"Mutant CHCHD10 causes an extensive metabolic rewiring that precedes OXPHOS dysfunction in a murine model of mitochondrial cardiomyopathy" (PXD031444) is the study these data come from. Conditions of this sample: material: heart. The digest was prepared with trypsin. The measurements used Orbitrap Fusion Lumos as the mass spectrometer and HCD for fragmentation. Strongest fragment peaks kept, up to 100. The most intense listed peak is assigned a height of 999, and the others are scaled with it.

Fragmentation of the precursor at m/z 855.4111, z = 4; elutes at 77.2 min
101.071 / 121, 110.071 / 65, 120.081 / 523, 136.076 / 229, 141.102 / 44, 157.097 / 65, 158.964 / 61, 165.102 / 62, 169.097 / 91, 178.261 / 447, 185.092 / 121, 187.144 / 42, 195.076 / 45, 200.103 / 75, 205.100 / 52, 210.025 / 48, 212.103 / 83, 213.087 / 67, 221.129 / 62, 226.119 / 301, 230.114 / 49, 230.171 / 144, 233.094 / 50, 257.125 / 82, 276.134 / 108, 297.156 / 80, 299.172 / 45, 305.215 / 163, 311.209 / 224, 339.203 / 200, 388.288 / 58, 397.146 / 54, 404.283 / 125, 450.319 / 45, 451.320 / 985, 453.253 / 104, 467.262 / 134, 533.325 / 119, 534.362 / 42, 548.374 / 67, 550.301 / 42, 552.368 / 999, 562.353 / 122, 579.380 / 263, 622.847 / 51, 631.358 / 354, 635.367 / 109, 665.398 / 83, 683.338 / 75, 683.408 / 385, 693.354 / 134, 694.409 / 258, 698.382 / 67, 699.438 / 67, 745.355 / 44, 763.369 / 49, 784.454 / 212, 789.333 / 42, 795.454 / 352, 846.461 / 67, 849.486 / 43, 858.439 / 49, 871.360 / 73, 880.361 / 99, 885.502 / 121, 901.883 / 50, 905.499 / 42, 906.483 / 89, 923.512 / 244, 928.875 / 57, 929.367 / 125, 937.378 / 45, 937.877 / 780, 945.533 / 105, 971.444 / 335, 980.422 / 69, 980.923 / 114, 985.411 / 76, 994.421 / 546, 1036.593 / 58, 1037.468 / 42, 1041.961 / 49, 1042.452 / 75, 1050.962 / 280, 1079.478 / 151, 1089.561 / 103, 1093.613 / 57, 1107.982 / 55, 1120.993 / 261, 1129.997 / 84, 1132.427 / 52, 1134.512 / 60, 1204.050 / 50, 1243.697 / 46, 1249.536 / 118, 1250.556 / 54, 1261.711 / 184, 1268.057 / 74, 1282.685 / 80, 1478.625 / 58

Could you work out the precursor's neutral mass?
The value is 3417.615 Da, the product of (m/z − 1.00728) and 4.

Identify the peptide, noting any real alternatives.
  (+304.21)-VEC(+57.02)YDYDNDGSHDLIGTFQTTMTK(+304.21) (near certain, 99%)

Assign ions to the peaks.
m/z 101.071: Q immonium
m/z 110.071: H immonium
m/z 120.081: F immonium
m/z 136.076: Y immonium
m/z 205.100: TM-CO internal
m/z 212.103: QT-H2O internal
m/z 230.114: QT internal
m/z 233.094: TM internal
m/z 276.134: FQ internal
m/z 305.215: cleaved tag
m/z 397.146: DGSH internal
m/z 404.283: b_1
m/z 451.320: y_1
m/z 533.325: b_2
m/z 534.362: y_2-H2O
m/z 552.368: y_2
m/z 665.398: y_3-H2O
m/z 683.408: y_3
m/z 693.354: b_3
m/z 784.454: y_4
m/z 871.360: b_12-H2O++
m/z 880.361: b_12++
m/z 885.502: y_5
m/z 928.875: b_13-H2O++
m/z 929.367: b_13-NH3++
m/z 937.877: b_13++
m/z 971.444: b_5
m/z 985.411: b_14-H2O++
m/z 994.421: b_14++
m/z 1041.961: b_15-H2O++
m/z 1042.452: b_15-NH3++
m/z 1050.962: b_15++
m/z 1079.478: b_16++
m/z 1120.993: b_17-H2O++
m/z 1129.997: b_17++
m/z 1134.512: b_6
m/z 1249.536: b_7